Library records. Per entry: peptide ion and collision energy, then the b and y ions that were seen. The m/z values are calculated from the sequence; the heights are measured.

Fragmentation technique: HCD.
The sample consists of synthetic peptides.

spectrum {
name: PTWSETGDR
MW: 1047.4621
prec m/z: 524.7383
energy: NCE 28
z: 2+
(175.12, 10%) "y1"
(199.11, 53%) "b2"
(290.15, 1%) "y2"
(347.17, 5%) "y3"
(385.19, 5%) "b3"
(425.69, 5%) "y7++"
(448.22, 17%) "y4"
(472.22, 4%) "b4"
(476.21, 6%) "y8++"
(577.26, 16%) "y5"
(601.26, 3%) "b5"
(664.29, 60%) "y6"
(702.31, 1%) "b6"
(850.37, 100%) "y7"
(874.36, 3%) "b8"
(951.42, 46%) "y8"
}

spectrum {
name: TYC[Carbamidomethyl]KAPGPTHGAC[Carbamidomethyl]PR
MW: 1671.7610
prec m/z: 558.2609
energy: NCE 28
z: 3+
(175.12, 2%) "y1"
(265.12, 23%) "b2"
(272.17, 2%) "y2"
(349.16, 30%) "y6++"
(361.17, 1%) "b6++"
(425.15, 10%) "b3"
(432.20, 2%) "y3"
(448.21, 10%) "y8++"
(476.72, 12%) "y9++"
(488.73, 2%) "b9++"
(503.24, 8%) "y4"
(525.25, 100%) "y10++"
(553.24, 6%) "b4"
(557.26, 5%) "b10++"
(560.26, 46%) "y5"
(560.77, 69%) "y11++"
(624.28, 17%) "b5"
(624.82, 44%) "y12++"
(697.32, 18%) "y6"
(704.83, 100%) "y13++"
(721.33, 1%) "b6"
(778.36, 5%) "b7"
(786.36, 5%) "y14++"
(798.37, 5%) "y7"
(895.42, 2%) "y8"
(952.44, 2%) "y9"
(976.46, 7%) "b9"
(1049.49, 18%) "y10"
(1120.53, 4%) "y11"
}

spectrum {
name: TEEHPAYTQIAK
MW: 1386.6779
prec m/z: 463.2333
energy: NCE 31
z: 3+
(147.11, 35%) "y1"
(218.15, 25%) "y2"
(231.10, 23%) "b2"
(297.63, 3%) "b5++"
(331.23, 13%) "y3"
(333.15, 4%) "b6++"
(414.68, 3%) "b7++"
(446.25, 38%) "y8++"
(459.29, 10%) "y4"
(497.20, 14%) "b4"
(514.78, 22%) "y9++"
(560.34, 20%) "y5"
(579.30, 26%) "y10++"
(643.82, 36%) "y11++"
(665.29, 8%) "b6"
(723.40, 31%) "y6"
(794.44, 15%) "y7"
(828.35, 6%) "b7"
(891.49, 100%) "y8"
(1057.46, 4%) "b9"
}

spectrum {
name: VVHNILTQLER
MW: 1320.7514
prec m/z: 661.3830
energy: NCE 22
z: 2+
(175.12, 4%) "y1"
(199.14, 3%) "b2"
(304.16, 3%) "y2"
(336.20, 16%) "b3"
(417.25, 3%) "y3"
(450.25, 7%) "b4"
(545.30, 4%) "y4"
(562.31, 100%) "y9++"
(563.33, 14%) "b5"
(611.85, 7%) "y10++"
(646.35, 11%) "y5"
(676.41, 8%) "b6"
(759.44, 23%) "y6"
(872.52, 8%) "y7"
(905.52, 2%) "b8"
(986.56, 23%) "y8"
(1123.62, 5%) "y9"
(1147.65, 2%) "b10"
}

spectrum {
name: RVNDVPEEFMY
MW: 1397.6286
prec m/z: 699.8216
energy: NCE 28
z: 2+
(182.08, 21%) "y1"
(256.18, 1%) "b2"
(292.66, 1%) "b5++"
(313.12, 25%) "y2"
(341.19, 2%) "b6++"
(405.71, 2%) "b7++"
(460.19, 2%) "y3"
(470.23, 14%) "b8++"
(485.25, 24%) "b4"
(543.76, 7%) "b9++"
(584.32, 75%) "b5"
(589.23, 1%) "y4"
(609.28, 3%) "b10++"
(810.41, 17%) "b7"
(815.33, 17%) "y6"
(939.45, 100%) "b8"
(1086.52, 93%) "b9"
(1217.56, 16%) "b10"
}

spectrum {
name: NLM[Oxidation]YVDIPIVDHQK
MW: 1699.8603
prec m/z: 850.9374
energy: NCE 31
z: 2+
(147.11, 5%) "y1"
(228.13, 18%) "b2"
(275.17, 3%) "y2"
(375.17, 50%) "b3"
(412.23, 29%) "y3"
(527.26, 18%) "y4"
(538.23, 15%) "b4"
(626.33, 19%) "y5"
(637.30, 5%) "b5"
(752.33, 11%) "b6"
(836.46, 100%) "y7"
(865.41, 3%) "b7"
(949.55, 26%) "y8"
(1064.57, 52%) "y9"
(1163.64, 28%) "y10"
(1326.71, 27%) "y11"
}

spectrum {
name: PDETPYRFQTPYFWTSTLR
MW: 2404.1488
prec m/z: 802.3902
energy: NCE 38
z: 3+
(175.12, 47%) "y1"
(213.09, 100%) "b2"
(288.20, 7%) "y2"
(342.13, 50%) "b3"
(389.25, 7%) "y3"
(430.20, 3%) "b7++"
(443.18, 19%) "b4"
(476.28, 25%) "y4"
(503.74, 2%) "b8++"
(540.23, 1%) "b5"
(567.76, 4%) "b9++"
(577.33, 46%) "y5"
(618.29, 3%) "b10++"
(763.41, 53%) "y6"
(851.94, 4%) "y13++"
(859.39, 5%) "b7"
(910.48, 46%) "y7"
(933.47, 3%) "y14++"
(982.00, 51%) "y15++"
(1006.46, 6%) "b8"
(1032.52, 13%) "y16++"
(1073.54, 19%) "y8"
(1097.04, 16%) "y17++"
(1134.52, 7%) "b9"
(1154.56, 26%) "y18++"
(1170.59, 46%) "y9"
(1235.57, 8%) "b10"
(1271.64, 8%) "y10"
(1399.70, 5%) "y11"
(1495.69, 2%) "b12"
(1546.77, 8%) "y12"
}

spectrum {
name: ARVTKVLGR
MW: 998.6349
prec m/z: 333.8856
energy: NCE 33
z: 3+
(173.12, 1%) "y3++"
(175.12, 36%) "y1"
(214.63, 1%) "b4++"
(228.15, 24%) "b2"
(232.14, 31%) "y2"
(278.68, 1%) "b5++"
(327.21, 9%) "b3"
(345.22, 100%) "y3"
(428.26, 17%) "b4"
(444.29, 41%) "y4"
(464.81, 1%) "y8++"
(556.36, 45%) "b5"
(572.39, 4%) "y5"
(673.44, 1%) "y6"
}

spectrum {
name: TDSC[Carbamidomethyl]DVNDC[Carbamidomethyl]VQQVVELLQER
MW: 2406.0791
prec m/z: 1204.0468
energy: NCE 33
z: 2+
(175.12, 31%) "y1"
(217.08, 16%) "b2"
(304.11, 13%) "b3"
(304.16, 30%) "y2"
(432.22, 76%) "y3"
(464.14, 7%) "b4"
(545.30, 80%) "y4"
(579.17, 46%) "b5"
(658.39, 72%) "y5"
(678.24, 23%) "b6"
(787.43, 100%) "y6"
(792.28, 5%) "b7"
(886.50, 94%) "y7"
(907.31, 12%) "b8"
(985.57, 55%) "y8"
(1067.34, 4%) "b9"
(1113.63, 49%) "y9"
(1241.68, 76%) "y10"
(1294.47, 5%) "b11"
(1340.75, 26%) "y11"
(1422.53, 2%) "b12"
(1500.78, 34%) "y12"
(1521.59, 3%) "b13"
(1615.81, 29%) "y13"
(1729.85, 40%) "y14"
(1828.92, 4%) "y15"
(1943.95, 2%) "y16"
}